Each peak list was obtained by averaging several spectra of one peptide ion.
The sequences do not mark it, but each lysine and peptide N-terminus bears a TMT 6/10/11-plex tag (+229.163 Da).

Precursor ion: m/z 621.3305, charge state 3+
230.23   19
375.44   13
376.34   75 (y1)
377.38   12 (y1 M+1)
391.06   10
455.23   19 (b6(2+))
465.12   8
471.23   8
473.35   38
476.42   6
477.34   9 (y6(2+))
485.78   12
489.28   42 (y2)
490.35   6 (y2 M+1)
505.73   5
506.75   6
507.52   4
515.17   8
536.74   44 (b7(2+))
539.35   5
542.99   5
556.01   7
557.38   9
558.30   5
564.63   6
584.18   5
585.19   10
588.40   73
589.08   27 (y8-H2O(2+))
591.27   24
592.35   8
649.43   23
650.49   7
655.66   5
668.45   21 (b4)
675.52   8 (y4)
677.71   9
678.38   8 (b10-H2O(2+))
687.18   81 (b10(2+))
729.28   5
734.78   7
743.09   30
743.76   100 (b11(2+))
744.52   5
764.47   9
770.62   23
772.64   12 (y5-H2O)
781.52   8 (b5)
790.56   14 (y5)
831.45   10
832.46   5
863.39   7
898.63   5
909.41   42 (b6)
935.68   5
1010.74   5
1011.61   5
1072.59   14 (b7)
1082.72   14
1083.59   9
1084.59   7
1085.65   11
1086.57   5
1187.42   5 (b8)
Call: YAGM[+15.9949]LQYDGELK
Chance of being right: 0.99
Modifications: oxidation on M4
Monoisotopic mass: 1860.9697 Da
Explained intensity: 52%
Organism: Zea mays

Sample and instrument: Sample from Zea mays. Fragmentation used: CID. Fragment tolerance: 0.5 m/z.